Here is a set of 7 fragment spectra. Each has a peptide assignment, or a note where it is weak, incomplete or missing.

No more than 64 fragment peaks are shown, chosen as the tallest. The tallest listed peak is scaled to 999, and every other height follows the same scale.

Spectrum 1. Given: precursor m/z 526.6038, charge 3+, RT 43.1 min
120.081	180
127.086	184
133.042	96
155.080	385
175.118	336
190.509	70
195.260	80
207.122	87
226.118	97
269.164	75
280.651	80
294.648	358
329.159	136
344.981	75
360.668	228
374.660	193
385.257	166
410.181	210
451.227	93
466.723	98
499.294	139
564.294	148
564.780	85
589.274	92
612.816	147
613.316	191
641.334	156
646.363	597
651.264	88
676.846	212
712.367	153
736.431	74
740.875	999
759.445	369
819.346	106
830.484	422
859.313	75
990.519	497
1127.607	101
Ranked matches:
1. PGAAGPHC[+57.0215]AIFNPLR (near certain)
Intensity explained: 83%
Assigned peaks:
- 740.88: y14++
- 646.36: y5+
- 990.52: y8+
- 830.48: y7+
- 155.08: b2+
- 759.45: y6+
- 294.65: b7++
- 175.12: y1+
- 676.85: y12++
- 410.18: b9++
- 374.66: b8++
- 613.32: y10++ iso1
- 127.09: a2+
- 120.08: imm(F)
- 385.26: y3+
- 641.33: y11++
- 712.37: y13++
- 564.29: y9++
- 612.82: y10++
- 499.29: y4+
- 819.35: b9+
- 466.72: b10++
- 226.12: b3+
- 133.04: imm(C(cam))
- 451.23: b6+

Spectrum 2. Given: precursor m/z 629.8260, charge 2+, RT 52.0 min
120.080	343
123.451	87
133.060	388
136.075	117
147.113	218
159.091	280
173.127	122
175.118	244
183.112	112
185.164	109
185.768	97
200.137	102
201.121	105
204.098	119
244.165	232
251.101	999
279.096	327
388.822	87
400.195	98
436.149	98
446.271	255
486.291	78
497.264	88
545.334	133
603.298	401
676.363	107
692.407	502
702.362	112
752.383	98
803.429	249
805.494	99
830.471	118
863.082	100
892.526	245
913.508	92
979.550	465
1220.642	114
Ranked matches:
1. DYSSLFVGTLR isolated at M+1 (near certain)
Intensity explained: 54%
Assigned peaks:
- 251.10: a2+
- 692.41: y6+
- 979.55: y9+
- 120.08: imm(F)
- 279.10: b2+
- 446.27: y4+
- 892.53: y8+
- 175.12: y1+
- 545.33: y5+
- 173.13: internal SL-CO
- 136.08: imm(Y)
- 183.11: internal SL-H2O
- 201.12: internal SL
- 805.49: y7+

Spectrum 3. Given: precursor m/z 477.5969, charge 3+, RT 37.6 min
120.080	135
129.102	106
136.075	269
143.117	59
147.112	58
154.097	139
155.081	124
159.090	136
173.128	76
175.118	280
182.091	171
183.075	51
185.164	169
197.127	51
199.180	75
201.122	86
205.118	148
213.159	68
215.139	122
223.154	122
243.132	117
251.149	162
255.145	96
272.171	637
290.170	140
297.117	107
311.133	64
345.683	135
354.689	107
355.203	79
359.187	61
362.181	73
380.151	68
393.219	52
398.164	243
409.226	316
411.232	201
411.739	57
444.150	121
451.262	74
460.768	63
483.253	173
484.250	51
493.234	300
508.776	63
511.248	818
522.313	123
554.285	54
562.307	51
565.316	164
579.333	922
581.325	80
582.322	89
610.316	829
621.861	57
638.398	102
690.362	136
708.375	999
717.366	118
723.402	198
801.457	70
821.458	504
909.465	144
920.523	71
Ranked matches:
1. QAE[-18.0106]SLVLEGLHPR (toss-up)
2. QAES[-18.0106]LVLEGLHPR (toss-up)
Assigned peaks for the leading candidate:
- 708.38: y6+
- 579.33: y5+
- 610.32: b6+
- 511.25: b5+
- 272.17: y2+
- 821.46: y7+
- 409.23: y3+
- 493.23: b5-H2O+
- 175.12: y1+
- 398.16: b4+
- 411.23: y7++
- 723.40: b7+
- 483.25: a5+
- 182.09: b2-H2O+
- 185.16: internal LV-CO
- 251.15: internal LH
- 205.12: y3++
- 909.47: b9+
- 290.17: y5++
- 690.36: y6-H2O+
- 345.68: y6-H2O++
- 522.31: y4+
- 223.15: internal LH-CO
- 215.14: internal LE-CO
- 243.13: internal LE
- 354.69: y6++
- 255.15: y2-NH3+
- 582.32: a6+
- 201.12: internal SL
- 173.13: internal SL-CO
- 920.52: y8+
- 213.16: internal LV
- 380.15: b4-H2O+
- 311.13: b3+
- 460.77: y8++
- 562.31: y5-NH3+
- 183.08: b2-NH3+

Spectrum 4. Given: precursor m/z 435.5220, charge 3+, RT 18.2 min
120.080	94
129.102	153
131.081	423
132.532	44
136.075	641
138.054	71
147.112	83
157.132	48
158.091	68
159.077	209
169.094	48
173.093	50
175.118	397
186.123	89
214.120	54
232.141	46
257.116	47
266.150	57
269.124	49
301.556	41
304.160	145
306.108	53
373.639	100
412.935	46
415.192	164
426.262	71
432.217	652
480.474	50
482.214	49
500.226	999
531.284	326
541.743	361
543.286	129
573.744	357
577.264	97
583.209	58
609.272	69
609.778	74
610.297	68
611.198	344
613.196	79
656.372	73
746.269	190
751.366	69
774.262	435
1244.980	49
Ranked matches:
1. SAM[+15.9949]PEGYVQER with a sodium ion in place of a proton (+21.982 Da) (unlocalised) (very likely)
Assigned peaks:
- 500.23: y8++
- 432.22: y3+
- 136.08: imm(Y)
- 774.26: b7+
- 131.08: a2+
- 175.12: y1+
- 541.74: y9-CH4SO++
- 573.74: y9++
- 611.20: b6+
- 531.28: y4+
- 159.08: b2+
- 746.27: a7+
- 415.19: y3-NH3+
- 304.16: y2+
- 577.26: y10-CH4SO++
- 609.78: y10++ iso1
- 609.27: y10++
- 751.37: y6+
- 158.09: y1-NH3+
- 583.21: a6+
- 266.15: y4++
- 306.11: b3+

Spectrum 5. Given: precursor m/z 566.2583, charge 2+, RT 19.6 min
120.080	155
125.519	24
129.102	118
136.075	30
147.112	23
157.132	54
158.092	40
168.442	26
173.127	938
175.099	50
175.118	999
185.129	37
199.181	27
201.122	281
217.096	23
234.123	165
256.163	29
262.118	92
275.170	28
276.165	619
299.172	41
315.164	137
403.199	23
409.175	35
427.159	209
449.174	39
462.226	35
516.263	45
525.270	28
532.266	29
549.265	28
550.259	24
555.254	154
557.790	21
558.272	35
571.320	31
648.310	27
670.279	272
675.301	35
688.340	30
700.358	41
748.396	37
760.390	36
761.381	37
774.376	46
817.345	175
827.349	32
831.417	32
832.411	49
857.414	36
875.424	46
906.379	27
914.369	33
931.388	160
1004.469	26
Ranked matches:
1. SINFDKC[+47.9847]TR (very likely)
Intensity explained: 76%
Assigned peaks:
- 175.12: y1+
- 173.13: a2+
- 276.17: y2+
- 201.12: b2+
- 670.28: y5+
- 427.16: y3+
- 817.35: y6+
- 234.12: internal NF-CO
- 931.39: y7+
- 120.08: imm(F)
- 555.25: y4+
- 315.16: b3+
- 262.12: internal NF
- 158.09: y1-NH3+
- 409.18: y6++
- 914.37: y7-NH3+

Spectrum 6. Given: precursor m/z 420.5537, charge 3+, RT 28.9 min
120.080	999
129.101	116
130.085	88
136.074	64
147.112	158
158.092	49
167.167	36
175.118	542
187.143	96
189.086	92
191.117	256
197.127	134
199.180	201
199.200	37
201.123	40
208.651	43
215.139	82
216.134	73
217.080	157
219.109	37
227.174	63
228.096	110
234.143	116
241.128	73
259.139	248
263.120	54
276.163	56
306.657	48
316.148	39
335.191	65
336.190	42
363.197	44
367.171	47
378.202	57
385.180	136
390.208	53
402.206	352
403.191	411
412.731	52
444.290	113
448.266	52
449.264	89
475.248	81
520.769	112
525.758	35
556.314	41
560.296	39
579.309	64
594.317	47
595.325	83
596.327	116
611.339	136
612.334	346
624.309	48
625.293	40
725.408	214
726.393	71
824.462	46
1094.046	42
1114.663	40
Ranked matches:
1. AFSEVLHNVDK isolated at M+1 (very likely)
Intensity explained: 29%
Assigned peaks:
- 120.08: imm(F)
- 191.12: a2+
- 147.11: y1+
- 129.10: y1-H2O+
- 520.77: y9++
- 130.09: y1-NH3+
- 475.25: y4+
- 412.73: y7++
- 306.66: y5++
- 824.46: y7+
- 363.20: y6++
- 316.15: internal SEV
- 219.11: b2+

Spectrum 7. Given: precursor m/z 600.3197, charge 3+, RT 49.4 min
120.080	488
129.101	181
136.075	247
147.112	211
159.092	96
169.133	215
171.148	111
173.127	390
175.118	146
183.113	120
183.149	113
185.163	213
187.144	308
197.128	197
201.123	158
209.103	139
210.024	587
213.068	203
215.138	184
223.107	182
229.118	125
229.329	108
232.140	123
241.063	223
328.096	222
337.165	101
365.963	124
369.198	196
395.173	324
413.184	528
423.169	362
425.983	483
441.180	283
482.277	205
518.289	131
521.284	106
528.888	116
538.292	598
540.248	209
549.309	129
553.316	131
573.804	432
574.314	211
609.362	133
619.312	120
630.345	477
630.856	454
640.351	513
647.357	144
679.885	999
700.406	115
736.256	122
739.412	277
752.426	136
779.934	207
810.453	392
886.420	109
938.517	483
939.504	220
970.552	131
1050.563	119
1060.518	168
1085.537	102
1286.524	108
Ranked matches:
1. C[+39.9949]PSIVIAHQAVSALHGR (likely)
Assigned peaks:
- 679.89: y13++
- 538.29: y10++
- 413.18: a4+
- 640.35: y6+
- 938.52: y9+
- 630.35: y12++
- 573.80: y11++
- 810.45: y8+
- 173.13: internal SI-CO
- 423.17: b4-H2O+
- 441.18: b4+
- 739.41: y7+
- 241.06: b2+
- 328.10: b3+
- 540.25: b5+
- 779.93: y15++
- 482.28: y4+
- 213.07: a2+
- 369.20: y3+
- 1060.52: b10+
- 201.12: internal SI
- 175.12: y1+
- 209.10: internal AH
- 553.32: y5+
- 232.14: y2+
- 183.11: internal SI-H2O

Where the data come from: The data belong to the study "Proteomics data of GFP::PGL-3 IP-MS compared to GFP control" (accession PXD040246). Taxon: Caenorhabditis elegans. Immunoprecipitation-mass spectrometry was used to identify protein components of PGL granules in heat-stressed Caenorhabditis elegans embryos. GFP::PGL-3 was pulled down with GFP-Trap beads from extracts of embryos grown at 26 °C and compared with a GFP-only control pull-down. Experimental condition: material: embryos; treatment: heat stress (26 °C); extract: GFP-Trap immunoprecipitation. enzyme=trypsin. Run on Orbitrap Exploris 480, fragmented with HCD.